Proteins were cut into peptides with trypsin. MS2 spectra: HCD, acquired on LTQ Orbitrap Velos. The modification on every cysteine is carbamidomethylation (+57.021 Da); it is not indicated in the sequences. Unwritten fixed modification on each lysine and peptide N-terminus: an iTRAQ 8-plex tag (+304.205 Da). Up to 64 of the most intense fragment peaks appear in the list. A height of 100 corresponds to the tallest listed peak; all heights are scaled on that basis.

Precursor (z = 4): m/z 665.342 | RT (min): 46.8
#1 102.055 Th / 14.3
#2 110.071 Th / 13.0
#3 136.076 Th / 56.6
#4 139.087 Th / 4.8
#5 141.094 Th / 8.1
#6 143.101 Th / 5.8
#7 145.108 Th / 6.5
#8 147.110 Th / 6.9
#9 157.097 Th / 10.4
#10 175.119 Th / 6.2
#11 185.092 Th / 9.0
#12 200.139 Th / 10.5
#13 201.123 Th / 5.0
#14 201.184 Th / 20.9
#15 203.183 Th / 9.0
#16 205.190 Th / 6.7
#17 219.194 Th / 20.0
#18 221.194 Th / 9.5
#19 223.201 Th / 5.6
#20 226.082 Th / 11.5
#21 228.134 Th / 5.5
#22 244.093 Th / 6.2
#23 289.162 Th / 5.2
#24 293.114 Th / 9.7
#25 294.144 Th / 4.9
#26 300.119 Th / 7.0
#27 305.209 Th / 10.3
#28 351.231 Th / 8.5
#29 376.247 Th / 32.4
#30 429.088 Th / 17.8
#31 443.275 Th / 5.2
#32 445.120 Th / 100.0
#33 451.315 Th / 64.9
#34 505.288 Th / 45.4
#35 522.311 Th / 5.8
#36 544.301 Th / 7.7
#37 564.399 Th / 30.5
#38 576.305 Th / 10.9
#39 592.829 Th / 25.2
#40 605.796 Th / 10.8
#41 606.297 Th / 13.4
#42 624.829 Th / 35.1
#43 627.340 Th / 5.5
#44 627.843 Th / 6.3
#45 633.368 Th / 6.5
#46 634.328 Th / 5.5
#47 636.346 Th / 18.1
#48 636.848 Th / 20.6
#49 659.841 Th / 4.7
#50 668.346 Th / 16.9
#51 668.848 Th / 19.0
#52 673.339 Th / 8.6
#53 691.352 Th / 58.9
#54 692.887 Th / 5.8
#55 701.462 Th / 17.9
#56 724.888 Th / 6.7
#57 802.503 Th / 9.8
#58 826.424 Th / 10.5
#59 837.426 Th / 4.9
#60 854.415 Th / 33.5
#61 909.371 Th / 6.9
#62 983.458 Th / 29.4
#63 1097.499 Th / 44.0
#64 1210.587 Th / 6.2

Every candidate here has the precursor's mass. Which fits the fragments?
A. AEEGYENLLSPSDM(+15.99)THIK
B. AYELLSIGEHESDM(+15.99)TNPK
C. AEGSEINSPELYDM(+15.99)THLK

Answer: A

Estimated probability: 0.99
What each peak is: 102.055 immonium E, 110.071 immonium H, 136.076 immonium Y, 157.097 internal SP-CO, 185.092 internal SP, 200.139 internal NL-CO, 201.123 internal LS, 226.082 internal EN-H2O, 228.134 internal NL, 244.093 internal EN, 293.114 internal YE, 300.119 internal PSD, 305.209 whole tag, 351.231 y_3 2+, 376.247 b_1, 451.315 y_1, 505.288 b_2, 544.301 y_7-CH4SO 2+, 564.399 y_2, 576.305 y_7 2+, 592.829 y_8-CH4SO 2+, 624.829 y_8 2+, 634.328 b_3, 636.346 y_9-CH4SO 2+, 636.848 y_9-CH4SO 2+ isotope, 659.841 y_9-NH3 2+, 668.346 y_9 2+, 668.848 y_9 2+ isotope, 673.339 b_4-H2O, 691.352 b_4, 692.887 y_10-CH4SO 2+, 701.462 y_3, 724.888 y_10 2+, 802.503 y_4, 826.424 a_5, 854.415 b_5, 983.458 b_6, 1097.499 b_7, 1210.587 b_8